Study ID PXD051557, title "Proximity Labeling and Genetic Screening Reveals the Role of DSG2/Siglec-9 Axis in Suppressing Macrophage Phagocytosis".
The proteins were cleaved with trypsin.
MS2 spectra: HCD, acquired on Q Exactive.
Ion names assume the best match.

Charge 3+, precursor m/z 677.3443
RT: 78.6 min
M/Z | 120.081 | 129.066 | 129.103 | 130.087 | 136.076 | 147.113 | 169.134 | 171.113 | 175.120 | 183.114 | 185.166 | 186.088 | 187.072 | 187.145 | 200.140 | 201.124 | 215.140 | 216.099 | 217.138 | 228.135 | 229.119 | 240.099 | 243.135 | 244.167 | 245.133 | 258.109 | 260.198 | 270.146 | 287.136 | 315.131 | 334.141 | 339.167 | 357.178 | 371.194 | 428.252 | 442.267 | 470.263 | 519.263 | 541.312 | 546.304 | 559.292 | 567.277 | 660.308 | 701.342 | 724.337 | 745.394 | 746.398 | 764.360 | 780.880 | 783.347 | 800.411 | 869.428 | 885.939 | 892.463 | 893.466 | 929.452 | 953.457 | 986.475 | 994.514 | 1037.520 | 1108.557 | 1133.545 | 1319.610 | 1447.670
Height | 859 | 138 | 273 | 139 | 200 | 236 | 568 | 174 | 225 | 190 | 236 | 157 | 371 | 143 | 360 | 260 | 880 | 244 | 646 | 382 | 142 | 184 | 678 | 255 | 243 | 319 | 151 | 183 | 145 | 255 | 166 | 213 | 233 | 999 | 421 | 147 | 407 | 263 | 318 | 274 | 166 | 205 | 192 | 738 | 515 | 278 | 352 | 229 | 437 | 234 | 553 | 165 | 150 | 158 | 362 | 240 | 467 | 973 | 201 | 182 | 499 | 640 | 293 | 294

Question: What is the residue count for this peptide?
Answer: The peptide has 19 residues.

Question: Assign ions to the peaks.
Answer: 147.113 y1+ +K; 260.198 y2+ +L; 541.312 y5+ +SGH; 701.342 y6+ +C[Carbamidomethyl]; 800.411 y7+ +V; 929.452 y8+ +E; 986.475 y9+ +G; 1133.545 y10+ +F; 567.277 y10++; 1319.610 y12+ +GE; 660.308 y12++; 1447.670 y14+ +GA; 724.337 y14++; 780.880 y15++ +I; 243.135 b2+ +IE; 371.194 b3+ +Q; 470.263 b4+ +V; 129.103 y1-H2O+; 130.087 y1-NH3+; 885.939 y17-NH3++; 215.140 a2+; 442.267 a4+; 129.066 int(GA); 171.113 int(IG); 186.088 int(GAG); 187.072 int(GE); 200.140 int(QV-CO); 201.124 int(EV-CO); 228.135 int(QV); 229.119 int(EV); 240.099 int(EQ-H2O); 258.109 int(EQ); 315.131 int(GAGE); 334.141 int(GEF); 339.167 int(EQV-H2O); 357.178 int(EQV); 120.081 Imm-F

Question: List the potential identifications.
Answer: IEQVIGAGEFGEVC[Carbamidomethyl]SGHLK (prob. 0.90)